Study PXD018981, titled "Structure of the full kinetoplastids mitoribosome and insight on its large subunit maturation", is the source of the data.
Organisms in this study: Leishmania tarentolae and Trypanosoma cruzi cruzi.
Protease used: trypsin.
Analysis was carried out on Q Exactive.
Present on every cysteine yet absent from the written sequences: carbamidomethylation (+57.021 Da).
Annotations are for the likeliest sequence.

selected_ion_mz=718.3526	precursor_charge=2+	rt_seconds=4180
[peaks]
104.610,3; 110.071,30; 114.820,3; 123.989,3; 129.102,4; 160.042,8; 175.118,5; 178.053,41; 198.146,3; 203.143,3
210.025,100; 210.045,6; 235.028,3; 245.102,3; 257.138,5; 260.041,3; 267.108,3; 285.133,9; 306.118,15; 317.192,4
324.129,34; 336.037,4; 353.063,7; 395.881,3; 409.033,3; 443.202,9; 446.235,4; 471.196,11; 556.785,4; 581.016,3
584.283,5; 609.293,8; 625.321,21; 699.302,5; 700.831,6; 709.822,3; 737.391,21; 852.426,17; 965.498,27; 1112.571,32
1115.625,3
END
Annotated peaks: y1 +R 175.12, y3 +AA 317.19, y4 +E 446.24, y5 +Y 609.29, y6 +K 737.39, y7 +D 852.43, y8 +L 965.50, y9 +F 1112.57, y9++ 556.79, y10++ +H 625.32, b3 +GEH 324.13, b4 +F 471.20, b5 +L 584.28, b6 +D 699.30, b3-H2O 306.12, a4 443.20, HF-CO internal 257.14, EH internal 267.11, HF internal 285.13, H immonium 110.07
ID: GEHFLDKYEAAR (confidence 99%)
Error: +1.0 ppm; Cleavages seen: 9 of 11; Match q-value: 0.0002; Order not shown by the fragments: G1-E2